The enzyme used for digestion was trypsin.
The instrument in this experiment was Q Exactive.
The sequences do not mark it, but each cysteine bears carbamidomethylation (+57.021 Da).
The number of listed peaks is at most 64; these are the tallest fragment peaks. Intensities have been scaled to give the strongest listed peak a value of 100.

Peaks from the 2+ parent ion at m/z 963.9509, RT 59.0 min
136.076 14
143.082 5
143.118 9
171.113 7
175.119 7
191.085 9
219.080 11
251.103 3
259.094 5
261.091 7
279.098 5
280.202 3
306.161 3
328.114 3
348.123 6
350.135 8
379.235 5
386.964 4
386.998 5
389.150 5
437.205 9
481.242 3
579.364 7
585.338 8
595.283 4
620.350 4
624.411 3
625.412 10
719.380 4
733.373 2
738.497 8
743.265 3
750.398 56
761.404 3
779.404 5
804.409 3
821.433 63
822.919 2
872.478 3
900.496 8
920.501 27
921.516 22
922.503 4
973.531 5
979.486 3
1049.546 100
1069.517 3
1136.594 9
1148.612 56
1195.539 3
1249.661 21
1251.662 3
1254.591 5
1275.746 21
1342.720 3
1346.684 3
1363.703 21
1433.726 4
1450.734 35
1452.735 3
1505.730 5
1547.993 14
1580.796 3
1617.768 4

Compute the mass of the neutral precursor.
1925.887 Da, the result of (m/z minus 1.00728) times 2.

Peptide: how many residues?
17 residues.

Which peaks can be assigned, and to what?
y1 +R 175.119, y2 +M 306.161, y6 750.398, y7 +A 821.433, y8 +V 920.501, y9 +E 1049.546, y10 +V 1148.612, y11 +T 1249.661, y12 +N 1363.703, y13 +S 1450.734, b2 +SM 219.080, b3 +E 348.123, y6-17 733.373, y7-17 804.409, y12-17 1346.684, a2 191.085, int(VA-28) 143.118, int(VA) 171.113, int(EE) 259.094, int(ME) 261.091, Y immonium 136.076

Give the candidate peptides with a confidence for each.
SMEESNTVEVAPLAYMR
Conf.: high